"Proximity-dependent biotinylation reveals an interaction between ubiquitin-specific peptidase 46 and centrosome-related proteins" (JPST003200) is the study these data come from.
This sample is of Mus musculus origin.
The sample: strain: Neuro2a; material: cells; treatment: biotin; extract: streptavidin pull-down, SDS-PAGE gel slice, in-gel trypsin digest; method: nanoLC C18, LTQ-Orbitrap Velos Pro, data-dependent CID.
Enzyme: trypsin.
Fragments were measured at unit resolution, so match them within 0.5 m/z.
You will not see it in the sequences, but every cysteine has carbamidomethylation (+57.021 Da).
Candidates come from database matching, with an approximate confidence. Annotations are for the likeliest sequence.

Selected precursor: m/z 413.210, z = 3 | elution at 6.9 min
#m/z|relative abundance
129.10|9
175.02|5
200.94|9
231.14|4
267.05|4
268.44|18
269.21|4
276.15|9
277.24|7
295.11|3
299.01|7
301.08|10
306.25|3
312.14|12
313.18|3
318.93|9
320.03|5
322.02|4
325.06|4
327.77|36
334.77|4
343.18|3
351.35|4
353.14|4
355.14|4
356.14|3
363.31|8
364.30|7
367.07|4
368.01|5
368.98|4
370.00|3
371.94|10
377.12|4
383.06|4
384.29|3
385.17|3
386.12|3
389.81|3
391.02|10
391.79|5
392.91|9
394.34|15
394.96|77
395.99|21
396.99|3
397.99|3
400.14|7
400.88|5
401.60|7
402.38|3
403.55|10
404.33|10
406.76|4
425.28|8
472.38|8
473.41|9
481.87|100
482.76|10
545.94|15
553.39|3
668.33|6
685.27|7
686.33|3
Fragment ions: 175.02 (y_1) | 276.15 (b_2) | 312.14 (y_2) | 425.28 (y_3) | 481.87 (y_7^2+) | 545.94 (y_8^2+) | 553.39 (y_4) | 685.27 (b_5) | 686.33 (b_5 isotope)
Best match: FKYMDQLHR
Probability correct: 99%
Modified residues: none
Molecular formula: C56H84N16O14S
Monoisotopic mass: 1236.6074 Da
Matched intensity: 27%
Bonds covered: 6 of 8
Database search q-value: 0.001
Species: Mus musculus
Observed mass: 1236.608 Da